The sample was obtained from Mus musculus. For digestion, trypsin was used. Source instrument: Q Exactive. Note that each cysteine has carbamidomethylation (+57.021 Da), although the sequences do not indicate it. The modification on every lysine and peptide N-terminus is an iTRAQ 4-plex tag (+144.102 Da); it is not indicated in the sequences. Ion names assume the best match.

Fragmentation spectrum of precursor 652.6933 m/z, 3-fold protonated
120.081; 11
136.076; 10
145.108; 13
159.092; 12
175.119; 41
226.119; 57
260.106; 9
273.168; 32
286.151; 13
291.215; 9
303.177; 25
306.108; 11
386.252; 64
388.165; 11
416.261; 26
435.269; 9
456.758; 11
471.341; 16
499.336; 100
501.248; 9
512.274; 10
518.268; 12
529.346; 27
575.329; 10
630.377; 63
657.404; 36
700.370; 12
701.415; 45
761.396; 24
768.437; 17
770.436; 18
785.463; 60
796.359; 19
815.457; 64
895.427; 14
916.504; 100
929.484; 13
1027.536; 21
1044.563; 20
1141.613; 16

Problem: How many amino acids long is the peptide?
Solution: 15 residues long.

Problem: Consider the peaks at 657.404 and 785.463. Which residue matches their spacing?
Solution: It works out to 128.059, which fits glutamine (Q) (residue mass 128.059).

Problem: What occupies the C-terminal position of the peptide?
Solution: Arginine [R].

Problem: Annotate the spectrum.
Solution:
y1	175.119
y2	303.177
y3	416.261
y4	529.346
y5	657.404
y6	785.463
y7	916.504
y8	1044.563
y9	1141.613
b1	273.168
b2	386.252
b3	499.336
b4	630.377
b5	701.415
b6	815.457
y2-NH3	286.151
y6-NH3	768.437
y8-NH3	1027.536
a3	471.341
internal PQ	226.119
internal QM	260.106
internal QMQ	388.165
internal MQQL	501.248
cleaved tag	145.108

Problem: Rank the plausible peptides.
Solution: QLIMANPQMQQLIQR
Confidence: confident
Next best: nothing close

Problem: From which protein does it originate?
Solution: Ubiquilin-1 (Ubqln1, Q8R317), residues 198 to 212 (other genes whose proteins hold it: 1).

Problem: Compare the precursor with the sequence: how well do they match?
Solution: The m/z calculates to 652.6928, so the error is +0.7 ppm.

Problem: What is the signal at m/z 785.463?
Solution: The peak at m/z 785.463 is y6: the last 6 residues (QQLIQR), charge 1+.